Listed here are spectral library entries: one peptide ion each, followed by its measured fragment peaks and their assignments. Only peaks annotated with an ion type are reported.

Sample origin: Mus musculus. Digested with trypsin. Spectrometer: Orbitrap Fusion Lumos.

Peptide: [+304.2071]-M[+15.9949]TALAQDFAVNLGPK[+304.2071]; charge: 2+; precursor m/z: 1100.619
120.081; 6% imm(F)
305.214; 30% cleaved tag
451.320; 32% y(1)
452.248; 15% b(1)
489.298; 12% b(2)-CH4SO
525.304; 5% a(2)
548.372; 83% y(2)
553.297; 7% b(2)
560.336; 33% b(3)-CH4SO
605.394; 100% y(3)
624.333; 20% b(3)
673.419; 32% b(4)-CH4SO
718.477; 31% y(4)
737.417; 27% b(4)
744.457; 26% b(5)-CH4SO
808.456; 16% b(5)
815.489; 5% y(5)-NH3
832.519; 49% y(5)
872.517; 11% b(6)-CH4SO
931.587; 19% y(6)
936.512; 12% b(6)
987.543; 38% b(7)-CH4SO
1002.628; 13% y(7)
1051.539; 19% b(7)
1134.611; 24% b(8)-CH4SO
1149.693; 11% y(8)
1198.608; 7% b(8)
1205.646; 29% b(9)-CH4SO
1264.728; 6% y(9)
1269.641; 15% b(9)
1304.709; 20% b(10)-CH4SO
1368.712; 6% b(10)
1418.758; 19% b(11)-CH4SO
1463.812; 6% y(11)
1482.756; 6% b(11)
1531.835; 6% b(12)-CH4SO
1588.872; 5% b(13)-CH4SO
1647.943; 7% y(13)
Chance of being right: 99%

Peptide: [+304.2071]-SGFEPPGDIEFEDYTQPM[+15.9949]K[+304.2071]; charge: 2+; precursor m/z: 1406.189
270.108; 5% internal PGD
305.214; 10% cleaved tag
367.161; 14% internal PPGD
392.246; 20% b(1)
434.297; 2% y(1)-NH3
449.268; 11% b(2)
451.319; 30% y(1)
480.245; 5% internal PPGDI
568.341; 19% a(3)
596.336; 38% b(3)
609.286; 10% internal PPGDIE
631.409; 100% y(3)-CH4SO
695.407; 50% y(3)
697.383; 22% a(4)
707.374; 3% b(4)-H2O
725.378; 95% b(4)
759.468; 4% y(4)-CH4SO
806.441; 4% y(4)-NH3
822.430; 11% b(5)
860.517; 6% y(5)-CH4SO
924.514; 5% y(5)
976.506; 3% b(7)
1023.575; 10% y(6)-CH4SO
1073.517; 3% b(8)-H2O
1087.573; 8% y(6)
1091.528; 19% b(8)
1138.604; 4% y(7)-CH4SO
1204.614; 5% b(9)
1333.659; 9% b(10)
1374.185; 5% prec-CH4SO++
1609.771; 3% b(12)
1720.843; 3% y(11)
1724.796; 8% b(13)
2022.995; 8% y(15)-CH4SO
2087.002; 5% y(15)
Chance of being right: 99%